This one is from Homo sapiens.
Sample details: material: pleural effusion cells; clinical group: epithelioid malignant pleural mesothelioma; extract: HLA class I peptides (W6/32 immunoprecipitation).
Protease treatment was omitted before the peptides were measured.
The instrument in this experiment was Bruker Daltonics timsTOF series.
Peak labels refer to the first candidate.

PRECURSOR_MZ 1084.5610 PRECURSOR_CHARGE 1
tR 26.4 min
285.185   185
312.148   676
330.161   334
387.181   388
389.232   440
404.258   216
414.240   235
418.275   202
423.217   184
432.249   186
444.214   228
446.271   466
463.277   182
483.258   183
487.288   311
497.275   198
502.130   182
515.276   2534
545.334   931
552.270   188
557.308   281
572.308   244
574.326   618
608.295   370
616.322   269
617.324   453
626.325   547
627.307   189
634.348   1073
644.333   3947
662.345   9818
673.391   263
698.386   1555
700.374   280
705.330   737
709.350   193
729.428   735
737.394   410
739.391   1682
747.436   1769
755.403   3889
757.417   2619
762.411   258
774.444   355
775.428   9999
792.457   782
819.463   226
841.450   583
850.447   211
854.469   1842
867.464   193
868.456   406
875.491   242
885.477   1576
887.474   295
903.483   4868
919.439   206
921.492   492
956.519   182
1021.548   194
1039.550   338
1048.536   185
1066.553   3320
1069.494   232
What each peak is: 775.428 b7+ | 662.345 b6+ | 903.483 b8+ | 644.333 b6-H2O+ | 755.403 y6+ | 1066.553 p-H2O+ | 757.417 b7-H2O+ | 515.276 b5+ | 854.469 y7+ | 747.436 a7+ | 885.477 b8-H2O+ | 698.386 y5+ | 634.348 a6+ | 446.271 internal GKFI | 387.181 b4+ | 330.161 b3+ | 487.288 a5+ | 875.491 a8+ | 497.275 b5-H2O+ | 552.270 y4-H2O+ | 432.249 internal VGKF | 285.185 internal VGK | 423.217 y3+
Top candidate: ETVGKFIQY, probability 99%
Modifications: none | Intensity explained: 76% | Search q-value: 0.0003 | Protein's organism: Homo sapiens | Measured neutral mass: 1083.554 Da | Residues the ladder does not order: E1-T2